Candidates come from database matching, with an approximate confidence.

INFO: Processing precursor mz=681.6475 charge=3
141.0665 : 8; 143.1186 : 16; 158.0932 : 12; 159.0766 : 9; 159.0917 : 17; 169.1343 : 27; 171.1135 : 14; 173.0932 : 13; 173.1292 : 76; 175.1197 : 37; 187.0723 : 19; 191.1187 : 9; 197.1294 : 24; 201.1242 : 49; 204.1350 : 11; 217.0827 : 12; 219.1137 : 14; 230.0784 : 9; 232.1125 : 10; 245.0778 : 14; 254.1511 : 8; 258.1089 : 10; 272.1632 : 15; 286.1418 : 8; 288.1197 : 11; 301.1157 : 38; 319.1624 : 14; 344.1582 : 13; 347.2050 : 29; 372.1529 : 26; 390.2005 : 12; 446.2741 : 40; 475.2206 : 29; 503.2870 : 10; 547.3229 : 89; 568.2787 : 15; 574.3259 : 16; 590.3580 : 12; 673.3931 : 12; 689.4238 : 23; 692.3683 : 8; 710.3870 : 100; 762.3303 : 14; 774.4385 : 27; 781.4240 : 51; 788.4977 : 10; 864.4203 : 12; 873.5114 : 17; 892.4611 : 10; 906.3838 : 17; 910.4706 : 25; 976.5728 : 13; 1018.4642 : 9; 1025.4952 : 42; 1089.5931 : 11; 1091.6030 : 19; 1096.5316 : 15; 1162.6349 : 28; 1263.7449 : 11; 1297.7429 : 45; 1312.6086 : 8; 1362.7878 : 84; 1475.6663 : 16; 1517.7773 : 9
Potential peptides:
1. ADNAPVYDTADEAYTVTAR (0.99)
PTMs: none; Elemental formula: C87H131N23O34; Calculated monoisotopic mass: 2041.9229 Da; Precursor error: -1.1 ppm; Bonds covered: 14 of 18; Protein: Beta-hexosaminidase (exo I1, A0ABY3YZZ6); Protein positions: 132-150; Taxon: Streptomyces rimosus; Neutral mass: 2041.921 Da
Ions assigned:
  158.0932 y1-NH3
  159.0766 a2
  169.1343 int. PV-CO
  173.0932 int. TA
  173.1292 int. TV-CO
  175.1197 y1
  187.0723 b2
  197.1294 int. PV
  201.1242 int. TV
  217.0827 int. DT
  230.0784 int. DN
  245.0778 int. DE
  254.1511 int. VTA-H2O
  272.1632 int. VTA
  288.1197 int. DTA
  301.1157 b3
  344.1582 a4
  347.2050 y3
  372.1529 b4
  446.2741 y4
  475.2206 int. PVYD
  547.3229 y5
  568.2787 b6
  710.3870 y6
  781.4240 y7
  892.4611 y8-H2O
  910.4706 y8
  1025.4952 y9
  1096.5316 y10
  1312.6086 y12
  1475.6663 y13

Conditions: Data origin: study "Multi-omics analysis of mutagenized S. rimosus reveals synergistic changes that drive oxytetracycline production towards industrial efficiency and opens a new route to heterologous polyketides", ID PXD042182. The material is from Streptomyces rimosus subsp. rimosus. Glass-bead lysis in ammonium bicarbonate, trifluoroethanol, DTT/iodoacetamide, trypsin digestion, SepPak cleanup; nanoLC C18 67 min gradient on Q Exactive Plus, data-dependent top 10 HCD; MaxQuant label-free quantification. Protease used: trypsin. Processing: isotope clusters collapsed and converted to charge 1; other peaks left as measured.